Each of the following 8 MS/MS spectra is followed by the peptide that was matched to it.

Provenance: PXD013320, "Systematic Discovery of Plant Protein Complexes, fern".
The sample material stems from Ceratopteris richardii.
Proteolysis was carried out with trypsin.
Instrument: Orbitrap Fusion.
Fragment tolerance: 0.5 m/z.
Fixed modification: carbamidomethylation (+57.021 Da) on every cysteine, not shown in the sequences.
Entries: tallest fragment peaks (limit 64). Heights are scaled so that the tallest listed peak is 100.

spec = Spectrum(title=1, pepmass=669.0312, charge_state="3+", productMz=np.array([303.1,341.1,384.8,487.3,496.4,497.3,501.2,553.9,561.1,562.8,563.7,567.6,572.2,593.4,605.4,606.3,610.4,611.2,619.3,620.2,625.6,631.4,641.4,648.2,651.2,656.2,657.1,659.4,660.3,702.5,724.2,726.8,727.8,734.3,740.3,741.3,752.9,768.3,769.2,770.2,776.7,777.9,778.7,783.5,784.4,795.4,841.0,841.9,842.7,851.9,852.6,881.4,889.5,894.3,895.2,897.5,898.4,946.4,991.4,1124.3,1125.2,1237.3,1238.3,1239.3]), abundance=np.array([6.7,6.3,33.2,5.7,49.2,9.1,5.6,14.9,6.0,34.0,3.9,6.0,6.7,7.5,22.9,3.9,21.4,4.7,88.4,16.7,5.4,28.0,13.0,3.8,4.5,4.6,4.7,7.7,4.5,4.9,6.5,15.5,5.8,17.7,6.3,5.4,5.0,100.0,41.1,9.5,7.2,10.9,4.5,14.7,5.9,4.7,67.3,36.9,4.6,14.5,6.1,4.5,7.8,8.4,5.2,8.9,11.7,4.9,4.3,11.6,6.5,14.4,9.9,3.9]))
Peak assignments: 501.2 y5; 572.2 y6 +A; 768.3 y8 +PV; 384.8 y8++; 881.4 y9 +L; 641.4 y13++; 841.0 y17++; 724.2 b7; 1124.3 b11; 562.8 b11++; 1237.3 b12 +L; 619.3 b12++; 752.9 b15++ +PVA; 553.9 b11-H2O++; 610.4 b12-H2O++; 769.2 y8 isotope; 1125.2 b11 isotope; 1238.3 b12 isotope
First choice: VSHSSLLPDGMLPVAPSAVK (strong, 90%)
Mods: none; Measured neutral mass: 2004.072 Da

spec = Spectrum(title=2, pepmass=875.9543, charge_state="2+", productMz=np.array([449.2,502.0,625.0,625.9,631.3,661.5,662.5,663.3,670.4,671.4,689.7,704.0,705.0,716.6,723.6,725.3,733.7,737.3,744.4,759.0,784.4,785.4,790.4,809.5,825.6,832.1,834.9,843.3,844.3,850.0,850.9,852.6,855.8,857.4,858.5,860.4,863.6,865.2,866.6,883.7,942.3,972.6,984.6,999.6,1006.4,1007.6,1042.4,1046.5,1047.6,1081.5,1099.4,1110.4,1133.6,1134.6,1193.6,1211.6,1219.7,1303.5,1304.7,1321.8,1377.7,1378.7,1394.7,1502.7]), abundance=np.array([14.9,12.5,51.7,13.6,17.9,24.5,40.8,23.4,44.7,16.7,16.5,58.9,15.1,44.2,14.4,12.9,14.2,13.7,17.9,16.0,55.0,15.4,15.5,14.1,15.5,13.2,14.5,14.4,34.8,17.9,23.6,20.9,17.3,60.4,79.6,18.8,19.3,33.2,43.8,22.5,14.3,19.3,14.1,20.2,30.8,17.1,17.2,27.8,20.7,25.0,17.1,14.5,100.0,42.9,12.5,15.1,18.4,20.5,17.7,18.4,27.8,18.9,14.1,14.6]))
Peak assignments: 670.4 y6; 784.4 y7 +N; 1046.5 y9 +YV; 1133.6 y10 +S; 1303.5 y12 +GI; 759.0 y14++ +VN; 1081.5 b10; 1394.7 b13 +PDT; 1377.7 b13-NH3; 671.4 y6 isotope; 785.4 y7 isotope; 1047.6 y9 isotope; 1134.6 y10 isotope; 1304.7 y12 isotope; 1378.7 b13-NH3 isotope
First choice: YAVNGISYVNPDTPLK (very strong, 99%)
Mods: none; Measured neutral mass: 1749.894 Da

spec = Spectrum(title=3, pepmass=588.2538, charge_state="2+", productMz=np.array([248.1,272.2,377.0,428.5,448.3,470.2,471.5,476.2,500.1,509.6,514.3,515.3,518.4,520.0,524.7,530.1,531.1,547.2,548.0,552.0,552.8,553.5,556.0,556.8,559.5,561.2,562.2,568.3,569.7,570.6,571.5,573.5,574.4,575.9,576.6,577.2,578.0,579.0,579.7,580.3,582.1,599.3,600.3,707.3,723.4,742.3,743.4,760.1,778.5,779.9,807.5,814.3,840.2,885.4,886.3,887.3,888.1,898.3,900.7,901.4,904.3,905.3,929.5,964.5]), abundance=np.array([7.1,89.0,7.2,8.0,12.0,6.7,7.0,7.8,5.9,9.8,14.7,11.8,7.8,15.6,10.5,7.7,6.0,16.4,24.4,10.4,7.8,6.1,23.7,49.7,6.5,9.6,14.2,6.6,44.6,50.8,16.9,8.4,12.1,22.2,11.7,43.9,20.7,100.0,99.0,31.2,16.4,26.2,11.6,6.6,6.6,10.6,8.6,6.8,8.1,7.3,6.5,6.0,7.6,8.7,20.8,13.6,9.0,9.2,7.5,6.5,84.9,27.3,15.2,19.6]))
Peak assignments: 272.2 y2 +PR; 599.3 y5 +PDD; 814.3 y7 +NT; 929.5 y8 +D; 476.2 b4; 577.2 b5 +T; 904.3 b8 +PDD; 886.3 b8-H2O; 448.3 a4; 579.0 prec-H2O++; 600.3 y5 isotope; 905.3 b8 isotope
First choice: M[Oxidation]VDNTPDDPR (very strong, 99%)
Mods: oxidation on M1; Measured neutral mass: 1174.493 Da

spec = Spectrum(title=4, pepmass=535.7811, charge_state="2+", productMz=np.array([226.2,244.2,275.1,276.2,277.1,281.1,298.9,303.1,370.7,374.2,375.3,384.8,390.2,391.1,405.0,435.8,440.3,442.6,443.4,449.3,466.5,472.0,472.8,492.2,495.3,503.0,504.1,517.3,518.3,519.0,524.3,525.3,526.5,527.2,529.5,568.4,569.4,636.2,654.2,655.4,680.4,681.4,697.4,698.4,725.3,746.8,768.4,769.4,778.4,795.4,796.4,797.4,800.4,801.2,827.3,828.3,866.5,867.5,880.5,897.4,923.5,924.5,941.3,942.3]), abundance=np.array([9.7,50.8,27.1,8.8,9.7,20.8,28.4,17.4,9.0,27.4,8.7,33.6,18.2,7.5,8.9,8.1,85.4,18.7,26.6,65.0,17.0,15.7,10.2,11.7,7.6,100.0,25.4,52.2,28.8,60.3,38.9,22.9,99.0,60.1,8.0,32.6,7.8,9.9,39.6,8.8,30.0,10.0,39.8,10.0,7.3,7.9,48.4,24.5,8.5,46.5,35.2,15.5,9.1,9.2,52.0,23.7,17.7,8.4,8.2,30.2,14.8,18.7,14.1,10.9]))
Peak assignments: 244.2 y2 +PK; 440.3 y4 +PV; 568.4 y5 +K; 697.4 y6 +E; 768.4 y7 +A; 384.8 y7++; 897.4 y8 +E; 449.3 y8++; 303.1 b2 +[Acetyl]-ME; 374.2 b3 +A; 503.0 b4 +E; 827.3 b7 +KPV; 924.5 b8 +P; 226.2 y2-H2O; 880.5 y8-NH3; 275.1 a2; 526.5 prec-H2O++; 375.3 b3 isotope; 504.1 b4 isotope; 569.4 y5 isotope; 698.4 y6 isotope; 769.4 y7 isotope; 828.3 b7 isotope
First choice: [Acetyl]-MEAEKPVPK (very strong, 99%)
Mods: acetylation on the N-terminus; Measured neutral mass: 1069.548 Da

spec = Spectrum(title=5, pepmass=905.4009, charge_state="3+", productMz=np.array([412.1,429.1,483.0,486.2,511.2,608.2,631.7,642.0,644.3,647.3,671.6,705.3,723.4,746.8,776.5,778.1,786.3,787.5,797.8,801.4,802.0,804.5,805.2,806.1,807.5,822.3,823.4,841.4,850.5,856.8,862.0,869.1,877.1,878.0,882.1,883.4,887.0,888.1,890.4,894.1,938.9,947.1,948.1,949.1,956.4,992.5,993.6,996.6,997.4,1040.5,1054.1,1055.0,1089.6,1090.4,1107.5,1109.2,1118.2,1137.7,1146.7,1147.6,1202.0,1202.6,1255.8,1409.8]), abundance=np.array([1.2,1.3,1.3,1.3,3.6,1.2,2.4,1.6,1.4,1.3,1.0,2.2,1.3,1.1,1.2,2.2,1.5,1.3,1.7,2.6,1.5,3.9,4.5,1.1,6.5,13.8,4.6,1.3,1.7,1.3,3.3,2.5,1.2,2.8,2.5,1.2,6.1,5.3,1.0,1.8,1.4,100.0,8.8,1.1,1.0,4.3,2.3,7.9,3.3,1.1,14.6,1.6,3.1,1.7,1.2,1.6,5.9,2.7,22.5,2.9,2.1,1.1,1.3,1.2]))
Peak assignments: 992.5 y12; 947.1 y22++; 996.6 y23++ +V; 1054.1 y24++ +D; 1118.2 y26++ +GA; 1146.7 y27++ +G; 807.5 y28+++ +Q; 822.3 b8; 1137.7 y27-H2O++; 705.3 b7-H2O; 805.2 b8-NH3; 806.1 b8-NH3 isotope; 823.4 b8 isotope; 993.6 y12 isotope
First choice: MYQGGADVPPGAYGAGDDGPGHSAGGAGPK (strong, 90%)
Mods: none; Measured neutral mass: 2713.181 Da

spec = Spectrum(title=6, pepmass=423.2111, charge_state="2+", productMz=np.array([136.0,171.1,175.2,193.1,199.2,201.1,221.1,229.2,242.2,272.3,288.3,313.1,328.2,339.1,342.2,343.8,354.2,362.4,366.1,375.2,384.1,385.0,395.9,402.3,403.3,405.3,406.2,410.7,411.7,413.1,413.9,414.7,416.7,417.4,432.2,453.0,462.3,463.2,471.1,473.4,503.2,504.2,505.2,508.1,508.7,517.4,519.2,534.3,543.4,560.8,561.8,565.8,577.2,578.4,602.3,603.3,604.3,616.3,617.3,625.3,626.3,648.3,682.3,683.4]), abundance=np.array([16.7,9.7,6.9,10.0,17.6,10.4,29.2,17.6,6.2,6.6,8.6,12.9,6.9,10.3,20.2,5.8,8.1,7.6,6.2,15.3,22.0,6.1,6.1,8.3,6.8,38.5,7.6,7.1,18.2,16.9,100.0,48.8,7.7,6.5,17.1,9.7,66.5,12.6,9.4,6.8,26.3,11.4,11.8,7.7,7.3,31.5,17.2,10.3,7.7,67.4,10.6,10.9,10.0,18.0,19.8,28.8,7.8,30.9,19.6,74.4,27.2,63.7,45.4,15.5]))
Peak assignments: 175.2 y1 +R; 288.3 y2 +L; 375.2 y3 +S; 462.3 y4 +S; 625.3 y5 +Y; 682.3 y6 +G; 221.1 b2 +YG; 384.1 b3 +Y; 471.1 b4 +S; 366.1 b3-H2O; 193.1 a2; 413.9 prec-H2O++; 385.0 b3 isotope; 463.2 y4 isotope; 626.3 y5 isotope; 683.4 y6 isotope
First choice: YGYSSLR (very strong, 99%)
Mods: none; Measured neutral mass: 844.408 Da

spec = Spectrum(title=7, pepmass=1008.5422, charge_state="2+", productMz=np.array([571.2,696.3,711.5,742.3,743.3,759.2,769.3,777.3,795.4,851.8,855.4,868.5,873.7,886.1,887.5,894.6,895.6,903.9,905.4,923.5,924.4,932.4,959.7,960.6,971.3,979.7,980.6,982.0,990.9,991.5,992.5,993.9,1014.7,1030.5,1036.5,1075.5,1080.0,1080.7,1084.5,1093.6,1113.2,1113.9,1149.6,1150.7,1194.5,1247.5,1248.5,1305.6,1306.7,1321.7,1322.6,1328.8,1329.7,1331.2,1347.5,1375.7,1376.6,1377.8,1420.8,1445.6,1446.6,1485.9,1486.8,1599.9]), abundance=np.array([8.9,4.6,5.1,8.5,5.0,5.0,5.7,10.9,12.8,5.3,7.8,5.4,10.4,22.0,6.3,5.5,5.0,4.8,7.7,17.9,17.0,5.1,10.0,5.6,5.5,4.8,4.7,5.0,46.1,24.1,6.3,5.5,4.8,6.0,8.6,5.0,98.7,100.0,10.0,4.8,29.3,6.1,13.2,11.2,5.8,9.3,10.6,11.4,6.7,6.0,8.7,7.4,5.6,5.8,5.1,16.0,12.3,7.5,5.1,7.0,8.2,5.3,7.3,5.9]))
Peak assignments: 769.3 y7; 923.5 y9 +GP; 1036.5 y10 +I; 1149.6 y11 +L; 1248.5 y12 +V; 1305.6 y13 +G; 1420.8 y14 +D; 873.7 y17++ +PLD; 1093.6 b11; 1247.5 b13 +GP; 905.4 y9-H2O; 1075.5 b11-H2O; 1306.7 y13 isotope
First choice: VGNPLDDGVLIGPLHTPSSK (strong, 90%)
Mods: none; Measured neutral mass: 2015.070 Da

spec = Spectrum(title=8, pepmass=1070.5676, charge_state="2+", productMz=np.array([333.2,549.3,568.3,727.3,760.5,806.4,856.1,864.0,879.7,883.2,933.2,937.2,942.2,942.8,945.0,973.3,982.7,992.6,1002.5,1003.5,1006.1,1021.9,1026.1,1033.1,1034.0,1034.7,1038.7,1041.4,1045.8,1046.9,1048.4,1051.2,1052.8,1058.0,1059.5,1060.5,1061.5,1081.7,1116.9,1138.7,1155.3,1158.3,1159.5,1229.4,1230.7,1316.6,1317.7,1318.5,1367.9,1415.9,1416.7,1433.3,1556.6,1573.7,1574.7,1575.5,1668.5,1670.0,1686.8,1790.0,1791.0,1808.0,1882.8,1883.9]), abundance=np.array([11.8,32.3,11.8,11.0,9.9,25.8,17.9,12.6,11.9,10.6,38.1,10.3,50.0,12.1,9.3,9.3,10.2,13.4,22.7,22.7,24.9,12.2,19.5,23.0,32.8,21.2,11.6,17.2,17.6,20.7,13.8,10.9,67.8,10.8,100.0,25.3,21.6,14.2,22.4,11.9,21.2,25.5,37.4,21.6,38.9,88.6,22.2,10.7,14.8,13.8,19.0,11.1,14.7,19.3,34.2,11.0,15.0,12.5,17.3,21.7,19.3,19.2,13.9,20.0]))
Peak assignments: 333.2 y3 +GTR; 1002.5 y10; 1059.5 y11 +G; 1158.3 y12 +V; 1229.4 y13 +A; 1316.6 y14 +S; 1415.9 y15 +V; 1573.7 y17 +GT; 1686.8 y18 +I; 1882.8 y20 +PV; 942.2 y20++; 1006.1 y21++ +K; 982.7 b10; 1081.7 b11 +V; 1138.7 b12 +G; 1808.0 b19; 1041.4 y11-H2O; 1556.6 y17-NH3; 549.3 b5-H2O; 806.4 b8-H2O; 933.2 b20++ or y20-H2O++; 1060.5 y11 isotope; 1317.7 y14 isotope; 1883.9 y20 isotope
First choice: EKPVIGTVSAVGPGTLGEDGTR (very strong, 99%)
Mods: none; Measured neutral mass: 2139.121 Da